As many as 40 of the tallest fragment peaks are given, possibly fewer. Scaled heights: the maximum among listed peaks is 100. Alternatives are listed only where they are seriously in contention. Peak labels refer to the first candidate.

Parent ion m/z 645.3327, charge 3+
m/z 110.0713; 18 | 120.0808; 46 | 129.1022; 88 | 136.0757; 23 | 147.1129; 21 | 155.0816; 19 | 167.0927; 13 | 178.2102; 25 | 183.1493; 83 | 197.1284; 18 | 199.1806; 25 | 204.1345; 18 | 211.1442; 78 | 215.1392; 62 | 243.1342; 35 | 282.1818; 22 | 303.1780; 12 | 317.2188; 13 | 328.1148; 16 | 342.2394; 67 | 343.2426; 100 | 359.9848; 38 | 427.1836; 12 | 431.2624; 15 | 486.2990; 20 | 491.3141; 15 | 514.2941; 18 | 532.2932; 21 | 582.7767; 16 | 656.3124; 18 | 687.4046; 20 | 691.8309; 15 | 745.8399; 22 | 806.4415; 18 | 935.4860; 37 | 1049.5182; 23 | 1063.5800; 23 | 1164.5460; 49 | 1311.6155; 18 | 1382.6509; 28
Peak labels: none made
Putative peptide: not identified
Measured neutral mass: 1932.976 Da

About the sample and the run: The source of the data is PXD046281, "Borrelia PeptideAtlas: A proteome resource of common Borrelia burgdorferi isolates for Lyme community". The specimen is from Borreliella burgdorferi. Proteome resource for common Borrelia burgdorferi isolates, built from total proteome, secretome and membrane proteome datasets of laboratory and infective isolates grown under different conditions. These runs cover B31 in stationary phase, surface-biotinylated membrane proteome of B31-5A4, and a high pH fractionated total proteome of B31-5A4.